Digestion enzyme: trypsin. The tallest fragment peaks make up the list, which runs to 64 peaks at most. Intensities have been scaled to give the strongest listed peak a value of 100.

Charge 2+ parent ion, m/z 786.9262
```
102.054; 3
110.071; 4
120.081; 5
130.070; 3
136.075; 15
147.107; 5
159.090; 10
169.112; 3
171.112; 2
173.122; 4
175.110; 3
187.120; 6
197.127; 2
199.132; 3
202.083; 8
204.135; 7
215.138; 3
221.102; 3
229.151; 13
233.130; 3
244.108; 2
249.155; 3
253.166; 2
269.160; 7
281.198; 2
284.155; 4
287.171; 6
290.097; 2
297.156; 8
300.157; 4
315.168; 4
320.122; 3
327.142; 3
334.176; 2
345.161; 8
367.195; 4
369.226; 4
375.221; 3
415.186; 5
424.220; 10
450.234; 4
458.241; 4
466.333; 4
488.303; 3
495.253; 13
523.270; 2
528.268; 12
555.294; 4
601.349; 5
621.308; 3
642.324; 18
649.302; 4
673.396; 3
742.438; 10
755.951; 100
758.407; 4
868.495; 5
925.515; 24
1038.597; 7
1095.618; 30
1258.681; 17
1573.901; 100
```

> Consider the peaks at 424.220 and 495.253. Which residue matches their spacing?
The interval measures 71.033 and matches alanine (A), residue mass 71.037.

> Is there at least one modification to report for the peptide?
Negative.

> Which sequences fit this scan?
GGSLYGLGLIFAGYGK
Certainty: firm, 99%

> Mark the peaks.
y2 at 204.135 | y3 at 367.195 | y4 at 424.220 | y5 at 495.253 | y6 at 642.324 | y8 at 868.495 | y9 at 925.515 | y10 at 1038.597 | y11 at 1095.618 | y12 at 1258.681 | y15^2+ at 758.407 | b3 at 202.083 | b4 at 315.168 | b4-H2O at 297.156 | a4 at 287.171 | LYG internal at 334.176 | imm F at 120.081 | imm Y at 136.075

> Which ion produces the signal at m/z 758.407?
m/z 758.407 = y15^2+; the last 15 residues (GSLYGLGLIFAGYGK), charge 2+.